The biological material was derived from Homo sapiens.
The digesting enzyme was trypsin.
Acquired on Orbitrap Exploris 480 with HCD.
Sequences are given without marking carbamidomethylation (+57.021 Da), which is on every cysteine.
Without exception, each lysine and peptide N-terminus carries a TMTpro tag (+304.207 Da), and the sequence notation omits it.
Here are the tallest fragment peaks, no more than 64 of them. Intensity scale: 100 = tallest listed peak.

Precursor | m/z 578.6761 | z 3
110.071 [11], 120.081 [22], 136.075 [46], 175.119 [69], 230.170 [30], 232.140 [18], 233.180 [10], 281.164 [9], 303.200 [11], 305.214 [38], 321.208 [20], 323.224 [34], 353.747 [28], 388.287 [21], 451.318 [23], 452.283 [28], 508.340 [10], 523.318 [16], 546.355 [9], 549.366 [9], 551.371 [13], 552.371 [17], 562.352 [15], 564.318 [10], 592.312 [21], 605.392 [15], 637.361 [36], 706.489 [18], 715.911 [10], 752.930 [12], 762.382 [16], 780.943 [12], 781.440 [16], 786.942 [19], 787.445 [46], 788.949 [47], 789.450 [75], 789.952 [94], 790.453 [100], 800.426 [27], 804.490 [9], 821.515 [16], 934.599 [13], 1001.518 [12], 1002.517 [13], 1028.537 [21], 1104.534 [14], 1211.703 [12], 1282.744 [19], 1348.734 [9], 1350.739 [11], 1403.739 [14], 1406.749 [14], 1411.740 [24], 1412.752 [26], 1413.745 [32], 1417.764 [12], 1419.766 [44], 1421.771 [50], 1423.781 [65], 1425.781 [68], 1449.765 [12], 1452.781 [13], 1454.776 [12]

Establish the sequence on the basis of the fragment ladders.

Precursor m/z 578.6761 at 3+ works out to 1733.006 Da neutral mass.

The y-ion series, read from the C-terminus, with a start of 19.018 (water plus a proton):
y1 175.119: +156.101 = R
y3 706.489: +531.370 = a gap, perhaps K(+304.21) + V
y4 821.515: +115.026 = D
y5 934.599: +113.084 = L/I
y7 1211.703: +277.104 = a gap, perhaps N + Y
y8 1282.744: +71.041 = A
Last y ion to MH+: 451.27 = F with the terminal +304.21

Start at 1.007 (a proton) and follow the b series from the N-terminus:
b1 452.283: +451.276 = F with the terminal +304.21
b2 523.318: +71.035 = A
b3 637.361: +114.043 = N
b4 800.426: +163.065 = Y
b6 1028.537: +228.111 = a gap, perhaps D + L/I, or E + V, or M + P
From: last b ion; to: whole peptide (MH+ - H2O); difference: 687.47 = a stretch of undetermined residues

Putting the steps together: FANYLD[gap 531.370]R. This is not a full sequence. L is written for L/I.

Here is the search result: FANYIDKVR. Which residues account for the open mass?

531.370: K[+304.2071]V, 531.371 by calculation
The peptide's calculated mass is 1733.012 Da.

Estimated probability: 0.99
Marked peaks:
120.081,Imm-F
136.075,Imm-Y
175.119,y1
305.214,tag ion
353.747,y3 2+
452.283,b1
523.318,b2
637.361,b3
706.489,y3
800.426,b4
804.490,y4-NH3
821.515,y4
934.599,y5
1028.537,b6
1211.703,y7
1282.744,y8